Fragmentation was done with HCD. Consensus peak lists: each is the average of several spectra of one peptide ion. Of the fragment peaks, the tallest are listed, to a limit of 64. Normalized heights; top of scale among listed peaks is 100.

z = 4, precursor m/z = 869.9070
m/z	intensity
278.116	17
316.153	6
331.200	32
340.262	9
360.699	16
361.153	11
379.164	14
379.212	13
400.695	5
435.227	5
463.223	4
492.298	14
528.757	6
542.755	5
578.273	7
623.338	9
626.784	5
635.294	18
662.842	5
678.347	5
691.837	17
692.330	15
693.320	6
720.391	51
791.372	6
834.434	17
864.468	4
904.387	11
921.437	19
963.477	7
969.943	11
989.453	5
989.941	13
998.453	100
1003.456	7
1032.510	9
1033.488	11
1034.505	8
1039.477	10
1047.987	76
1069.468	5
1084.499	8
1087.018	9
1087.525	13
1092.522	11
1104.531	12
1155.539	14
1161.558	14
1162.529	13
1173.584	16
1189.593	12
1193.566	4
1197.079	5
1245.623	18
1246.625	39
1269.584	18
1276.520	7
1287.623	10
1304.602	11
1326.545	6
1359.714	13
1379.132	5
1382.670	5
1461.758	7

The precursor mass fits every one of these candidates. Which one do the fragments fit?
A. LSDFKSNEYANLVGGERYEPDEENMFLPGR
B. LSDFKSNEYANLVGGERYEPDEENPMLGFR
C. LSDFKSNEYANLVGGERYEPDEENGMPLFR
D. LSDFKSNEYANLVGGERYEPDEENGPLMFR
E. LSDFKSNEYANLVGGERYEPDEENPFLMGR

B.

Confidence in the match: 99%
Ions assigned:
| m/z | ion |
|---|---|
| 998.45 | y17^2 |
| 1047.99 | y18^2 |
| 720.39 | y6 |
| 921.44 | b8 |
| 635.29 | b11^2 |
| 1269.58 | b11 |
| 691.84 | b12^2 |
| 834.43 | y7 |
| 360.70 | y6^2 |
| 692.33 | b12^2 isotope |
| 492.30 | y4 |
| 1155.54 | b10 |
| 1161.56 | y20^2 |
| 989.94 | y17-17^2 |
| 1087.53 | b19^2 isotope |
| 379.21 | y3 |
| 1104.53 | y19^2 |
| 1033.49 | b27^3 |
| 969.94 | y16^2 |
| 1092.52 | y9 |
| 1304.60 | y11 |
| 1039.48 | y18-17^2 |
| 623.34 | y5 |
| 1087.02 | b19^2 |
| 1084.50 | b9 |
| 963.48 | y8 |
| 578.27 | b10^2 |
| 316.15 | b3 |
| 1197.08 | y21^2 |
| 1382.67 | b12 |
| 1379.13 | b24^2 |
| 626.78 | b11-17^2 |
| 989.45 | y17-18^2 |
| 678.35 | b6 |
| 435.23 | a4 |
| 542.76 | b9^2 |
| 463.22 | b4 |